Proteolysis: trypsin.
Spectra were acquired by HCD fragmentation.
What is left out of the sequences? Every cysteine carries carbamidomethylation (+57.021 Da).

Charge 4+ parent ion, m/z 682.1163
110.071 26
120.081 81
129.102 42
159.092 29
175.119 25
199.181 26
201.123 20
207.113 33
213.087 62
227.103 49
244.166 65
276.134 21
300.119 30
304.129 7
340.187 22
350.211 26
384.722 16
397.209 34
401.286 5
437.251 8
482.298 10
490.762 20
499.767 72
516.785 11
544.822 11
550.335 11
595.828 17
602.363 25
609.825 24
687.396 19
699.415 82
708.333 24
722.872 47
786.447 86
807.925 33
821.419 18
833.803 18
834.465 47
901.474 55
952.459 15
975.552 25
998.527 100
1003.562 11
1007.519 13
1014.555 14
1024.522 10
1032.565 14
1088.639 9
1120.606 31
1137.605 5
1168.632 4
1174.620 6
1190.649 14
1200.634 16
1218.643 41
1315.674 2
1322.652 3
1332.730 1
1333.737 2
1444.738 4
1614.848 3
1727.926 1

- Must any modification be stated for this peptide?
  No, none to report.

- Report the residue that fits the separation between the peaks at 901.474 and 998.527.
  The gap amounts to 97.053; the matching residue is proline (P) at residue mass 97.053.

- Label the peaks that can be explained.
  110.071 [imm H] | 120.081 [imm F] | 159.092 [imm W] | 175.119 [y1] | 201.123 [b2] | 213.087 [internal PD] | 227.103 [internal PE] | 300.119 [internal PDS] | 340.187 [internal PEL] | 350.211 [y6^2+] | 384.722 [y7-H2O^2+] | 397.209 [internal PELG] | 401.286 [y3] | 437.251 [b4] | 490.762 [y9-H2O^2+] | 499.767 [y9^2+] | 516.785 [b9^2+] | 550.335 [b5] | 602.363 [y5] | 609.825 [b10^2+] | 687.396 [b6] | 699.415 [y6] | 722.872 [b12^2+] | 786.447 [y7] | 807.925 [b14^2+] | 834.465 [b7] | 901.474 [y8] | 998.527 [y9] | 1014.555 [b9-H2O] | 1032.565 [b9] | 1168.632 [y11] | 1190.649 [a10] | 1200.634 [b10-H2O] | 1218.643 [b10] | 1444.738 [b12] | 1614.848 [b14] | 1727.926 [b15]

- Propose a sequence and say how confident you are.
  SLVHLHFPTWPELGLPDSPSNLLR
Match probability: 0.99

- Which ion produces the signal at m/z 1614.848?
  That peak, m/z 1614.848, is b14: the first 14 residues (SLVHLHFPTWPELG), charge 1+.